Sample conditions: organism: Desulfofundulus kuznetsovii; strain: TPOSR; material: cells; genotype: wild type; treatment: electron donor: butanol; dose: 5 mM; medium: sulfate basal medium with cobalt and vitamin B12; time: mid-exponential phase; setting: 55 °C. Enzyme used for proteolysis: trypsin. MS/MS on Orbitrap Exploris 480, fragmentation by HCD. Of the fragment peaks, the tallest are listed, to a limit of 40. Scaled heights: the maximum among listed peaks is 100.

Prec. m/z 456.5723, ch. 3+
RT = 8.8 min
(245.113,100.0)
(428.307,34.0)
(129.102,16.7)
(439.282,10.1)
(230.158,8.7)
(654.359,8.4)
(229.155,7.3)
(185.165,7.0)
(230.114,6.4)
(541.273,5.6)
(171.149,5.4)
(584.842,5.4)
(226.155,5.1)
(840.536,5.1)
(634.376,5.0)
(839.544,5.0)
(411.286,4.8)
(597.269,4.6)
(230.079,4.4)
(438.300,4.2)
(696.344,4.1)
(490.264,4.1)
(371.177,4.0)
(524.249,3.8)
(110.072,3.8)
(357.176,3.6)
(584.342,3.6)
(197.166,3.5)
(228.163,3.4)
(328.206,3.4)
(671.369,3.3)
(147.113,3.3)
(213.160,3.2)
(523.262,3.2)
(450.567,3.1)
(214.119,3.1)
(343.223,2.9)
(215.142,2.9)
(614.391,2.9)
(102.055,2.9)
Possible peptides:
1. EKMPEVIQEHK [90%]
Molecular formula: C59H98N16O19S | Calculated monoisotopic mass: 1366.6915 Da | Matched intensity: 21% | Bond coverage: 4 of 10
Fragment matches: 102.055: a1, 110.072: H immonium, 129.102: y1-H2O, 147.113: y1, 371.177: b3-H2O, 450.567: parent-H2O 3+, 490.264: y8 2+, 523.262: y4-H2O, 524.249: y4-NH3, 541.273: y4, 597.269: b5-H2O, 654.359: y5, 696.344: b6-H2O